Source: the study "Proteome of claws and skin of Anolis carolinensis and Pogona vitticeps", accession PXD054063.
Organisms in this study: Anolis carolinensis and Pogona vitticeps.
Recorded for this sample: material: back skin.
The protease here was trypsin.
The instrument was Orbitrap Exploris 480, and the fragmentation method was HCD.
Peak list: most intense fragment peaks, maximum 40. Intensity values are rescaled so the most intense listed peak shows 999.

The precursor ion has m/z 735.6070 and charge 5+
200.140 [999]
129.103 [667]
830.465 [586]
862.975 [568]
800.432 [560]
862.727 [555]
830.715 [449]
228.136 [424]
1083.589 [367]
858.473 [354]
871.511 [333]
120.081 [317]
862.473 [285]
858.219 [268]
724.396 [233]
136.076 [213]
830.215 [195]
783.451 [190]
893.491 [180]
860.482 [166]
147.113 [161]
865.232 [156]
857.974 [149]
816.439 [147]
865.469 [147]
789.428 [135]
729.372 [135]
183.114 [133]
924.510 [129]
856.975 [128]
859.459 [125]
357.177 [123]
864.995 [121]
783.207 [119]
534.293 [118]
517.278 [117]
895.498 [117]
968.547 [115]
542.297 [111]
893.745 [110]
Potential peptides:
#1 NLEGMGAVHALRGEVVSIKIPFSGKPDPVITWQK (prob. 60%)
#2 something else (prob. 40%)
Neutral mass: 3672.999 Da
Matched peaks:
imm F	120.081
y1-H2O	129.103
y1	147.113
a2	200.140
b2	228.136
b3	357.177
PFSGK internal	517.278
y9++	542.297
y14++	800.432
y15++	856.975
y7	871.511
y17-H2O++	968.547
y9	1083.589